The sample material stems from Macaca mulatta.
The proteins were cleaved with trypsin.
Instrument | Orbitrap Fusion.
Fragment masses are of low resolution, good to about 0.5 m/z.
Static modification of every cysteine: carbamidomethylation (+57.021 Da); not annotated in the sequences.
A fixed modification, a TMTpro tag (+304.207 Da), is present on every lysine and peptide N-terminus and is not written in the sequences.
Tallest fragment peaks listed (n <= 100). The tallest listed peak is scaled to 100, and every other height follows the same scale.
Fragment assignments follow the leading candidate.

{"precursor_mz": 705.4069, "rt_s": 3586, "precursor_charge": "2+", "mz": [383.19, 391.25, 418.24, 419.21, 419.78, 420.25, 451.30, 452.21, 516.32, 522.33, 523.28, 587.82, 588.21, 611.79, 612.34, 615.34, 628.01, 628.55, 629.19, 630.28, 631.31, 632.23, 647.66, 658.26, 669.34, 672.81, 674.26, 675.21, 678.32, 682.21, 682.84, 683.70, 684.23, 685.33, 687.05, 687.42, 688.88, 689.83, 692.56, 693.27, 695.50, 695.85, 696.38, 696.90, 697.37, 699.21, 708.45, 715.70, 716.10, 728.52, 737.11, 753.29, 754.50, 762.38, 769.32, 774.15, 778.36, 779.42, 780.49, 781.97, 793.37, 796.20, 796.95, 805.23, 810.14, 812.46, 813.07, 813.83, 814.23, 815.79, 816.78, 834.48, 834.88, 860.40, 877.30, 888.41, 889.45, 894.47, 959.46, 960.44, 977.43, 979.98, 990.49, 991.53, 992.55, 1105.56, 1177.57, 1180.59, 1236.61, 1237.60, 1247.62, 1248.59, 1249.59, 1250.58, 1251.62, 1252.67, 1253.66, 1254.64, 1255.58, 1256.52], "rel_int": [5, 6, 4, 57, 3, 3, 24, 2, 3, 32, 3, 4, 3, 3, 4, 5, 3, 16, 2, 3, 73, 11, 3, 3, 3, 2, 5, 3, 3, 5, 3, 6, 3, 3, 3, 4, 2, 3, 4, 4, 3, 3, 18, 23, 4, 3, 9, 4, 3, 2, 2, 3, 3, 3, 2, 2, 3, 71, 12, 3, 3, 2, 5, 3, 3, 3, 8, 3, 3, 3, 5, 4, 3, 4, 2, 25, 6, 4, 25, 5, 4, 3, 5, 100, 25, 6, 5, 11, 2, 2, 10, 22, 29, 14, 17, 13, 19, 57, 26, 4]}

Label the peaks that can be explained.
451.30: y1 +K, 522.33: y2 +A, 708.45: y3 +W, 779.42: y4 +A, 894.47: y5 +D, 991.53: y6 +P, 419.21: b1 +N, 516.32: b2 +P, 631.31: b3 +D, 888.41: b5 +AW, 959.46: b6 +A, 762.38: y4-17, 685.33: b4-17, 391.25: a1, 696.38: precursor-18^2, 452.21: y1+i, 523.28: y2+i, 632.23: b3+i, 780.49: y4+i, 889.45: b5+i, 960.44: b6+i, 992.55: y6+i

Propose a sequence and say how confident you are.
* NPDAWAK (99%)

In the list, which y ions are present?
y1, y2, y3, y4, y5 and y6.